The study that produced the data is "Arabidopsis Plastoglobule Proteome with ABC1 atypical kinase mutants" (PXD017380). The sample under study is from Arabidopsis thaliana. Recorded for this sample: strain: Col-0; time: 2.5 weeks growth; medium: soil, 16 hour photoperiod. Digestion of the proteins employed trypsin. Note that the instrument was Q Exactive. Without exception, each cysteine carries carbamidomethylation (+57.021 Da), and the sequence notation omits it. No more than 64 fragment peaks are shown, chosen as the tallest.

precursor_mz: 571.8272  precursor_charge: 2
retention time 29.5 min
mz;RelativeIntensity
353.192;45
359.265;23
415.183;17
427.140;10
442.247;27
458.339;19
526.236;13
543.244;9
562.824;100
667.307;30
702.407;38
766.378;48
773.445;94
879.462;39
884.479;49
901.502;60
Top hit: QLQAEDVIVK (confidence 0.99)
Modifications: none | Molecular formula: C50H87N13O17 | Monoisotopic mass: 1141.6343 Da | Precursor mass error: +4.9 ppm | Explained intensity: 88% | Bonds covered: 5 of 9 | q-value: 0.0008 | Precursor neutral mass: 1141.640 Da
Fragment ions: y3 at 359.265, int(AEDV) at 415.183, y8-H2O²⁺ at 442.247, y4 at 458.339, precursor-H2O²⁺ at 562.824, b6-H2O at 667.307, y6 at 702.407, b7-H2O at 766.378, y7 at 773.445, b8-H2O at 879.462, y8-NH3 at 884.479, y8 at 901.502